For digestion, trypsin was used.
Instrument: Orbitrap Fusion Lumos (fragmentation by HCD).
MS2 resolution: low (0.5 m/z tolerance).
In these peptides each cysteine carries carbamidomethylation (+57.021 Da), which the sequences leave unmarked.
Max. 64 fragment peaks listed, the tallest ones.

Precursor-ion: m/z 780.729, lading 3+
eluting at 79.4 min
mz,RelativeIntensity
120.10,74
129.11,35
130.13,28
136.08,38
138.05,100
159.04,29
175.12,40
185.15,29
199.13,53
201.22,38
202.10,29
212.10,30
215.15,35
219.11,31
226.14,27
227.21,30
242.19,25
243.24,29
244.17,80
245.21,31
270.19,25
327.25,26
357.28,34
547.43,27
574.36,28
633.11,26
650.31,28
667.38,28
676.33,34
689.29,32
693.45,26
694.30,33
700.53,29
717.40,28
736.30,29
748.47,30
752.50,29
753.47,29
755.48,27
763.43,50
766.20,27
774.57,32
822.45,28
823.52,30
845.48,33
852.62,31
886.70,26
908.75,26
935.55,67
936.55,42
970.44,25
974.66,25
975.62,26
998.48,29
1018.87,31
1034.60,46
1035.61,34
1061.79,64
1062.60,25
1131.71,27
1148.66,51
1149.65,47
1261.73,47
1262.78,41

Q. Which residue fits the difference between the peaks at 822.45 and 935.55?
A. The gap is 113.10, which matches leucine or isoleucine (L/I), residue mass 113.08.

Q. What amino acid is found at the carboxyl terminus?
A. That is arginine (R).

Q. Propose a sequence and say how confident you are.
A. AM[+15.9949]SSDESLEILNVLENYIKR
ID confidence: 99%

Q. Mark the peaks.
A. 935.55: y7, 1061.79: y18^2+, 1148.66: y9, 1261.73: y10, 1149.65: y9 iso1, 1034.60: y8, 936.55: y7 iso1, 1262.78: y10 iso1, 175.12: y1, 136.08: imm. Y, 1035.61: y8 iso1, 694.30: b13-H2O^2+, 852.62: y14^2+, 219.11: b2, 752.50: y12^2+, 822.45: y6, 650.31: y16^3+, 1131.71: y9-NH3, 693.45: y5, 974.66: y16^2+

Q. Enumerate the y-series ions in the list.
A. y1, y5, y6, y7, y8, y9, y10, y12, y14, y16 and y18.

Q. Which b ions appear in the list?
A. b2.